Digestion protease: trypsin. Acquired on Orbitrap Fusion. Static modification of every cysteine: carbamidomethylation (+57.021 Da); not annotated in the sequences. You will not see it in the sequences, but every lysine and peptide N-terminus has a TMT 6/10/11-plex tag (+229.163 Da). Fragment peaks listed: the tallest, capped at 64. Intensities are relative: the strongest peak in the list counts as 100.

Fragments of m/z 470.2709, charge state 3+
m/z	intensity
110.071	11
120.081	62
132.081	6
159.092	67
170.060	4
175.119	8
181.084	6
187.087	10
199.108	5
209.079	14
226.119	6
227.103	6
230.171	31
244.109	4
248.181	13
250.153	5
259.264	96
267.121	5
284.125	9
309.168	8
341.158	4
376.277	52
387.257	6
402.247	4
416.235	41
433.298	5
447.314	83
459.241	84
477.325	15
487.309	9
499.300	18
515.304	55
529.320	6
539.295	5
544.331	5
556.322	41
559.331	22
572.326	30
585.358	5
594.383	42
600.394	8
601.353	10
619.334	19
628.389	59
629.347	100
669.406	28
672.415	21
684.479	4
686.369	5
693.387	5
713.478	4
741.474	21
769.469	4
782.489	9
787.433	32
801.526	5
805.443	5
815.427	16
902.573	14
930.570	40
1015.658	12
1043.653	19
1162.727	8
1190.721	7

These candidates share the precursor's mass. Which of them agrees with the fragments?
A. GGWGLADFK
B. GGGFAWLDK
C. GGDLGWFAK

Which one? C, GGDLGWFAK. Per candidate, the matched b and y ions number 1 for A, 2 for B and 7 for C.

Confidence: 99%
Assignments: imm F (120.081), imm W (159.092), tag ion (230.171), y1+ (376.277), y2+ (447.314), b3+ (459.241), a4+ (544.331), b4+ (572.326), y3+ (594.383), a5+ (601.353), b5+ (629.347), a6+ (787.433), b6+ (815.427)
Looks chimeric with: ADVLLLGPQVR, 3+, precursor 470.63. Ions: y1+ (175.119), y3+ (402.247), b2+ (416.235), y4+ (499.300), b3+ (515.304), y5+ (556.322), b4+ (628.389), y6+ (669.406), b5+ (741.474), y7+ (782.489)